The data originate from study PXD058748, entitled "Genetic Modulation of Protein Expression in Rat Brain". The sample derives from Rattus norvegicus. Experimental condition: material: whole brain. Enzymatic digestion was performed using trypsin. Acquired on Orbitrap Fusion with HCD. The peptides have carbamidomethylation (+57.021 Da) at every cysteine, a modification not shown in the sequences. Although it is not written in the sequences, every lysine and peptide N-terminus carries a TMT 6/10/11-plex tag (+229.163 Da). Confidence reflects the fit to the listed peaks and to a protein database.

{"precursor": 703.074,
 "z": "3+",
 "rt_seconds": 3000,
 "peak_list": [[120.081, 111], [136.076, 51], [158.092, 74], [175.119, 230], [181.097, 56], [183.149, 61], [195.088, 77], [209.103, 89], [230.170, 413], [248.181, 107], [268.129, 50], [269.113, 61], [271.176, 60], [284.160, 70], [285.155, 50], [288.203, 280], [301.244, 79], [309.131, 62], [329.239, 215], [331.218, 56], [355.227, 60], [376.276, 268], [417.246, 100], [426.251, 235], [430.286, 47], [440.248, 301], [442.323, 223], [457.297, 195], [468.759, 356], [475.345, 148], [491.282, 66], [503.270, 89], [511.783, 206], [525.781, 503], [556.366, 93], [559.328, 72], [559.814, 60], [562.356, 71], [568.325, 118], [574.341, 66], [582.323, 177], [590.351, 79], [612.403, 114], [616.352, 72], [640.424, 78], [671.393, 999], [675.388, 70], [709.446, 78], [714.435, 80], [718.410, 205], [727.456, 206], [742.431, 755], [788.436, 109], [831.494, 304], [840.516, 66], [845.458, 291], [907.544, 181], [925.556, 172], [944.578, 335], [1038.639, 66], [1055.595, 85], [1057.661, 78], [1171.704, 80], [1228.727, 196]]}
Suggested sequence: VQVDAHGNILLSTLEIR - 0.99
Calculated mass: 2106.2000 Da
Explained intensity: 61%
Bonds covered: 14 of 16
Protein match: Gamma-aminobutyric acid receptor subunit beta-1 (Gabrb1, P15431)
Protein's organism: Rattus norvegicus
Peak annotations:
158.092 → y1-NH3
175.119 → y1
195.088 → internal HG
209.103 → internal AH
230.170 → intact tag
271.176 → y2-NH3
285.155 → internal GNI
288.203 → y2
301.244 → a1
309.131 → internal HGN
329.239 → b1
417.246 → y3
440.248 → b6(2+)
457.297 → b2
468.759 → b7(2+)
525.781 → b8(2+)
556.366 → b3
582.323 → b9(2+)
671.393 → b4
714.435 → a5
718.410 → y6
742.431 → b5
831.494 → y7
944.578 → y8
1057.661 → y9
1171.704 → y10
1228.727 → y11